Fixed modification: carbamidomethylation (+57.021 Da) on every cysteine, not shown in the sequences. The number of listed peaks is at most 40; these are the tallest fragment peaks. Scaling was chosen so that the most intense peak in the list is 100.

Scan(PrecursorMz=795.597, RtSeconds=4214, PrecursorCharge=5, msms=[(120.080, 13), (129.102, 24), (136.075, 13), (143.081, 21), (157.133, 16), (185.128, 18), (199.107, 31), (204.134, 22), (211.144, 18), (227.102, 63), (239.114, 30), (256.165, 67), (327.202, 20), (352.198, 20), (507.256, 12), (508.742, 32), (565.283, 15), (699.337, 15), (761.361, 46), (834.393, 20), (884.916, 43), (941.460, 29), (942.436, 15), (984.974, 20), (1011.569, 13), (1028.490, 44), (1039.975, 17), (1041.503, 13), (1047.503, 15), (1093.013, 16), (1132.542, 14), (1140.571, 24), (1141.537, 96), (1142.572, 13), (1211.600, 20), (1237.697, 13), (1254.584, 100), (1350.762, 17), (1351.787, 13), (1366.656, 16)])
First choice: AALAGGTTM(+15.99)IIDHVVPEPESSLTEAYEKWREWADGK
Est. probability: 90%
Molecular formula: C176H269N45O58S; Calculated mass: 3972.9204 Da; Source protein: Dihydropyrimidinase-related protein 3 (DPYSL3, Q14195); Residues: 95-130; Taxon: Homo sapiens; Measured neutral mass: 3972.949 Da; Residues the ladder does not order: G5-V15, P16-E17, E24-K28, W29-D34, G35-K36
Peaks accounted for: [(204.134, "y2"), (1047.503, "y8"), (834.393, "y13++"), (884.916, "y14++"), (941.460, "y15++"), (984.974, "y16++"), (1028.490, "y17++"), (1093.013, "y18++"), (1141.537, "y19++"), (761.361, "y19+++"), (1254.584, "y21++"), (143.081, "b2"), (256.165, "b3"), (327.202, "b4"), (129.102, "y1-H2O"), (1132.542, "y19-H2O++"), (157.133, "int AL-CO"), (185.128, "int AL"), (199.107, "int PE-CO"), (227.102, "int PE"), (136.075, "imm. Y")]

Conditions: This sample is of Homo sapiens origin. Conditions of this sample: clinical group: histologically normal; time: fetal; material: heart; extract: basic reversed-phase peptide fractionation; method: basic reversed-phase fractionation, LTQ Orbitrap Elite; fraction: 25. Enzymatic digestion was performed using trypsin. Peptides were fragmented with HCD.